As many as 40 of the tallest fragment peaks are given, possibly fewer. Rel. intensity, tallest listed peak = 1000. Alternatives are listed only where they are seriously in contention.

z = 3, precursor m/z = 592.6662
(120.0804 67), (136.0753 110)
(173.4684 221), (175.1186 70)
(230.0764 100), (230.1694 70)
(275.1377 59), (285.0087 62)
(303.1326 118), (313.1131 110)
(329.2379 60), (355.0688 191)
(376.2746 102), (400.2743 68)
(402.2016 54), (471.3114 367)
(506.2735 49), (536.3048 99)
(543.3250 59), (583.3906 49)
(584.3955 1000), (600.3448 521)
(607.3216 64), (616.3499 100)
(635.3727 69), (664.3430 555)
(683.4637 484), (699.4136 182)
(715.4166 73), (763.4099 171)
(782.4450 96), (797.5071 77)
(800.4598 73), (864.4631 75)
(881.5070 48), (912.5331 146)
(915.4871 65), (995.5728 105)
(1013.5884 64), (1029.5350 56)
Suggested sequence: (+229.16)-VAALVNDTVGTLM(+15.99)AR (0.99)
Intensity explained: 73%
Cleavages seen: 12 of 14
Protein: Phosphotransferase (CTHT_0014980, G0S1V6)
Location: 203-217
Taxon: Chaetomium thermophilum
Residues the ladder does not order: L12-A14
Fragment annotation: 175.1186: y1 +R | 506.2735: y4 +LM(+15.99)A | 607.3216: y5 +T | 664.3430: y6 +G | 763.4099: y7 +V | 864.4631: y8 +T | 329.2379: b1 +(+229.16)-V | 400.2743: b2 +A | 471.3114: b3 +A | 584.3955: b4 +L | 683.4637: b5 +V | 797.5071: b6 +N | 912.5331: b7 +D | 1013.5884: b8 +T | 543.3250: y5-CH4SO | 600.3448: y6-CH4SO | 699.4136: y7-CH4SO | 800.4598: y8-CH4SO | 915.4871: y9-CH4SO | 1029.5350: y10-CH4SO | 995.5728: b8-H2O | 230.0764: int(ND) | 230.1694: whole tag

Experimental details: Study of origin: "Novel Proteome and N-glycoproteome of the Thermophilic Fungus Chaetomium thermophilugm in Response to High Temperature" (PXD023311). This one is from Thermochaetoides thermophila. Sample conditions: strain: CGMCC 3.17990; material: mycelium; medium: CCM medium; time: 3 days growth; temperature: 30, 50 and 55 °C mixed in one TMT set; fraction: 4. Cleaved with trypsin. Instrument: Q Exactive Plus, HCD.